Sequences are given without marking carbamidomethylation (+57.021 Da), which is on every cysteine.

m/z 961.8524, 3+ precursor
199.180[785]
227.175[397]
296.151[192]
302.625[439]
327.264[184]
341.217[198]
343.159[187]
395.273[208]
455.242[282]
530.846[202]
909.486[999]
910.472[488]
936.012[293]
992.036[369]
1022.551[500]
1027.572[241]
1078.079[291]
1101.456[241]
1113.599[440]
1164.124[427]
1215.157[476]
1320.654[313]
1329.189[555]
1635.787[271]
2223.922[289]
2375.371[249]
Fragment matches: 909.486 y8 | 199.180 a2 | 1329.189 y25^2 | 1022.551 y9 | 1113.599 b22^2 | 1164.124 y22^2 | 227.175 b2 | 992.036 y18^2 | 1320.654 y25-NH3^2 | 1078.079 y20^2 | 455.242 y8^2 | 1027.572 y19^2 | 341.217 b3 | 343.159 int(IND)
Sequence: LINDTTATALGYGITKLDLPGPEEKPR
Conf.: probable
Could also be: none
Chemical formula: C128H211N33O42 | Bonds covered: 9 of 26 | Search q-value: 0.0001 | Protein match: Uncharacterized protein (ASPBRDRAFT_671211, A0A1L9UPN0) | Protein positions: 169-195 | Organism: Aspergillus brasiliensis | Residues whose order the peaks leave open: D4-T5, T6-A7, L10-D18, P20-P22, E23-R27

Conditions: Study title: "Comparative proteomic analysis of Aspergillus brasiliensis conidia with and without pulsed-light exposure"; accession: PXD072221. Source organism: Aspergillus brasiliensis CBS 101740. Experimental condition: strain: CBS 101740; material: conidia; treatment: untreated control; dose: 0 J/cm2. Digestion was done with trypsin. Tandem mass spectra were obtained on Q Exactive HF.